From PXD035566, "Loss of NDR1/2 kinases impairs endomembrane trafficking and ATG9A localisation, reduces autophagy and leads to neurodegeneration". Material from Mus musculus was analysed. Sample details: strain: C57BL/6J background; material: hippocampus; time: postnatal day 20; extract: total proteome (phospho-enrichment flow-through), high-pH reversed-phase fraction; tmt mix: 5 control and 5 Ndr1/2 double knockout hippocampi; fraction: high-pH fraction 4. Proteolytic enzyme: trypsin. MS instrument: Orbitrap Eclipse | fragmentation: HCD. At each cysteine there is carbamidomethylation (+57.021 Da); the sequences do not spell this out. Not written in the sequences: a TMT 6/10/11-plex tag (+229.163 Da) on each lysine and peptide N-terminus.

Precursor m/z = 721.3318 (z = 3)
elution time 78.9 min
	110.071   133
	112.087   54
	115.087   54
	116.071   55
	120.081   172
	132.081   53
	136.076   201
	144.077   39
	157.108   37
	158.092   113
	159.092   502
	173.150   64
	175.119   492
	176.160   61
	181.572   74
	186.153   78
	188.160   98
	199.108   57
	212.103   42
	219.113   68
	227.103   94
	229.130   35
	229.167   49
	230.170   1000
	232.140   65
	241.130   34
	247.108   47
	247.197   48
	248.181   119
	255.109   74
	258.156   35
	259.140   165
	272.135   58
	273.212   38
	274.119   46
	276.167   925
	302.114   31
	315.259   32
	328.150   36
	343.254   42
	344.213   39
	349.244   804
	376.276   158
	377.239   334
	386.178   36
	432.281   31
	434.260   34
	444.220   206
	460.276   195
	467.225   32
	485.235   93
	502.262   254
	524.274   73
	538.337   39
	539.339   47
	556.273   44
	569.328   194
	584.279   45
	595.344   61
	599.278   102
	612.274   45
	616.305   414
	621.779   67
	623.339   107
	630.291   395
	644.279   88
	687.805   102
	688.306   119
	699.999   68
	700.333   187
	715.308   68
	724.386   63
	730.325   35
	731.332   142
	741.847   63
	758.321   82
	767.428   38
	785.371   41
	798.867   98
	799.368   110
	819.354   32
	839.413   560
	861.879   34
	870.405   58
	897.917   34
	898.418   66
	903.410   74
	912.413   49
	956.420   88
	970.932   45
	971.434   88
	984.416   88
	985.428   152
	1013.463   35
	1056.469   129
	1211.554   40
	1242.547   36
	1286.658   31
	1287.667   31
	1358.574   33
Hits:
1. FM[+15.9949]YTDWADRDNPETR, probability 99%
Modified residues: oxidation on M2
Calculated monoisotopic mass: 2160.9738 Da
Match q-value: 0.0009
Observed mass: 2160.974 Da
Residues whose order the peaks leave open: Y3-T4, W6-D8, P12-E13
Assigned peaks: 230.170: intact tag | 276.167: y2 | 349.244: a1 | 839.413: b5-CH4SO | 159.092: immonium W | 175.119: y1 | 616.305: y5 | 630.291: y10++ | 377.239: b1 | 502.262: y4 | 444.220: y7++ | 136.076: immonium Y | 460.276: b2-CH4SO | 120.081: immonium F | 259.140: y2-NH3 | 985.428: y8-NH3 | 731.332: y6 | 1056.469: y9-NH3 | 688.306: y11++ isotope | 158.092: y1-NH3 | 623.339: b3-CH4SO | 687.805: y11++ | 599.278: y5-NH3 | 227.103: int PE | 485.235: y4-NH3 | 903.410: b5 | 524.274: b2 | 699.999: precursor-CH4SO+++ | 621.779: y10-NH3++ | 724.386: b4-CH4SO | 870.405: y7-NH3 | 272.135: int DR | 199.108: int PE-CO | 112.087: immonium R-NH3 | 274.119: int DW-CO | 212.103: int NP | 1211.554: b8-CH4SO | 157.108: y1-H2O | 1242.547: y10-NH3 | 328.150: int PET | 386.178: int RDN | 258.156: y2-H2O | 302.114: int DW